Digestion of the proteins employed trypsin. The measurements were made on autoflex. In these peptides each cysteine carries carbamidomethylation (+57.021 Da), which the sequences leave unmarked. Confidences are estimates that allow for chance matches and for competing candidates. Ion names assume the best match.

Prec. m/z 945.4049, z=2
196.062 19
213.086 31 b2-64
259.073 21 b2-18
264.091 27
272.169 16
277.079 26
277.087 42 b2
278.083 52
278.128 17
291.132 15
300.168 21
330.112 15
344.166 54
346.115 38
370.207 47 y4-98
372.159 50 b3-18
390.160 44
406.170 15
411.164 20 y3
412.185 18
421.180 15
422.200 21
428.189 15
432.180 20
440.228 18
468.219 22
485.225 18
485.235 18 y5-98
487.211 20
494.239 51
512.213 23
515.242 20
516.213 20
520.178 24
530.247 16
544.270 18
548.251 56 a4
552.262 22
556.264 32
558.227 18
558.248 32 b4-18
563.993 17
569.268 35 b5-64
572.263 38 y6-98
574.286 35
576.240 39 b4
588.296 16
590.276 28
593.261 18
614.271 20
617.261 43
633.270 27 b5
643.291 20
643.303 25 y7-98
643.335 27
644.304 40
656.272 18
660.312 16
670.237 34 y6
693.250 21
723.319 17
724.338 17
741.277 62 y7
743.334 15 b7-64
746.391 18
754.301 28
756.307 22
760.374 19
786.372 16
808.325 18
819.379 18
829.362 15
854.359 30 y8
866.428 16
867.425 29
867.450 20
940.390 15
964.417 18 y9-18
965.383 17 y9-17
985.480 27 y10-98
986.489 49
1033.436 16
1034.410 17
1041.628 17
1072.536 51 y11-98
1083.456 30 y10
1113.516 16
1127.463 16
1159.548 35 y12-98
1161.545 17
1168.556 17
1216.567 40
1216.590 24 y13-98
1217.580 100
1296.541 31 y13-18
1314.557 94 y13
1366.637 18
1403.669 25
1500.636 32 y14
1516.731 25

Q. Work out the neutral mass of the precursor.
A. From (m/z − 1.00728) × 2 we get 1888.795 Da.

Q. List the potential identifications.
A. EM(+15.99)LWGSSTQLASDGS(+79.97)PK - near certain

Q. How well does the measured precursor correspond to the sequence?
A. From the calculated m/z, 945.4030, an error of +2.0 ppm follows.

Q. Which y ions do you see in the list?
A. y3, y6, y7, y8, y10, y13 and y14.

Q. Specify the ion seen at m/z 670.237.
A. For m/z 670.237, the assignment is y6: the last 6 residues (SDGSPK), charge 1+.

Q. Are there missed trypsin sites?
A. No.